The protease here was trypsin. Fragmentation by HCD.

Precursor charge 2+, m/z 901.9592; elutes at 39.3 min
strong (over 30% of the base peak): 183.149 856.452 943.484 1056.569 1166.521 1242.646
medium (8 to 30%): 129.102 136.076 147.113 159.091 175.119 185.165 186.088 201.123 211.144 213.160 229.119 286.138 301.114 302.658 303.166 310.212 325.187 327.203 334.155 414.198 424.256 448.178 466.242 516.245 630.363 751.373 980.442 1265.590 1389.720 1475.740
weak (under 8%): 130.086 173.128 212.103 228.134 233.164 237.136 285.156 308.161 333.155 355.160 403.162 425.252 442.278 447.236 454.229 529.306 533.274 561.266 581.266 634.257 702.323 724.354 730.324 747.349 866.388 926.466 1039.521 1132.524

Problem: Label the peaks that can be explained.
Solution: 175.119 y1, 442.278 y4, 529.306 y5, 630.363 y6, 856.452 y8, 943.484 y9, 1056.569 y10, 1242.646 y11, 1389.720 y12, 229.119 b2, 286.138 b3, 414.198 b4, 561.266 b5, 747.349 b6, 425.252 y4-NH3, 926.466 y9-NH3, 730.324 b6-NH3, 201.123 a2, 533.274 a5, 183.149 int PI-CO, 186.088 int GQ, 211.144 int PI, 301.114 int DGQ, 333.155 int GQF, 334.155 int FW, 447.236 int FWL, 159.091 immonium W

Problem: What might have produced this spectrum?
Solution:
  LDGQFWLSPETSGPIR [very strong, 99%]

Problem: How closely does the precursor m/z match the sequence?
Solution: Calculation gives m/z 901.9572, hence an error of +2.2 ppm.

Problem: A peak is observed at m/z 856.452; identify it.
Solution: m/z 856.452 is y8: the last 8 residues (PETSGPIR), charge 1+.